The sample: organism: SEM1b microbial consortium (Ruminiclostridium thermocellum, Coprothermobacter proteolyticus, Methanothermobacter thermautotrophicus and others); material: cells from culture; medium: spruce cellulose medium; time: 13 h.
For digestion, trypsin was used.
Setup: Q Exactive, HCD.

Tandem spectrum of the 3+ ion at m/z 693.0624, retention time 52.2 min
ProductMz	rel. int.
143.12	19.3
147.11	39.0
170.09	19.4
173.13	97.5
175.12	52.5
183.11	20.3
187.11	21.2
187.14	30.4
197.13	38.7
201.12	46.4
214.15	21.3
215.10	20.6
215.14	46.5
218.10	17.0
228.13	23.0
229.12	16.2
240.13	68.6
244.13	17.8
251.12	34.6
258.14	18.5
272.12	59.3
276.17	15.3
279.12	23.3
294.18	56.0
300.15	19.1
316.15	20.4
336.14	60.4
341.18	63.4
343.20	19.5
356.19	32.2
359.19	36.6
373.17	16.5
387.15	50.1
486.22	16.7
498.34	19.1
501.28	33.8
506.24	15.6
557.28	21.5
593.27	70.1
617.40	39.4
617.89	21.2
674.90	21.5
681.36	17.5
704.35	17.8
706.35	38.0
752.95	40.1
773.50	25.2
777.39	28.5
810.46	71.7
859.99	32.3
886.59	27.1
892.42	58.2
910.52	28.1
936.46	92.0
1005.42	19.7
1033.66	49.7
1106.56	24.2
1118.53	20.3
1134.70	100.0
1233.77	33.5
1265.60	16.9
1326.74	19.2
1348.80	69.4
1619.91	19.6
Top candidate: GSITVDGVDVTFLRPLLFK, secure
Modifications: none
Chemical formula: C97H157N23O27
Monoisotopic mass: 2076.1619 Da
Precursor error: +1.7 ppm
Share of listed intensity explained: 44%
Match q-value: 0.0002
Protein match: UDP-N-acetylglucosamine 1-carboxyvinyltransferase (murA, B5Y8H0)
Residues: 247-265
Taxon: Coprothermobacter proteolyticus
Neutral mass: 2076.165 Da
Order not shown by the fragments: G1-I3, G7-V8, P15-L17
Peaks accounted for: y9 1134.70 | y14++ 810.46 | y11 1348.80 | b3-H2O 240.13 | b4-H2O 341.18 | int. VDG 272.12 | y2 294.18 | int. DGVD 387.15 | y8 1033.66 | y13++ 752.95 | y5 617.40 | y1 147.11 | b4 359.19 | y10 1233.77 | y15++ 859.99 | y16++ 910.52 | y7 886.59 | y6 773.50 | y11++ 674.90 | int. TVD 316.15 | y14 1619.91 | b3 258.14 | int. TVDG 373.17
Probably mixed in: LNQIGTLTETLDAISMAER, 3+, precursor 692.70. Ions: y1 175.12 | b2 228.13 | b3 356.19 | y4 506.24 | y5 593.27 | y6 706.35 | y7 777.39 | y8 892.42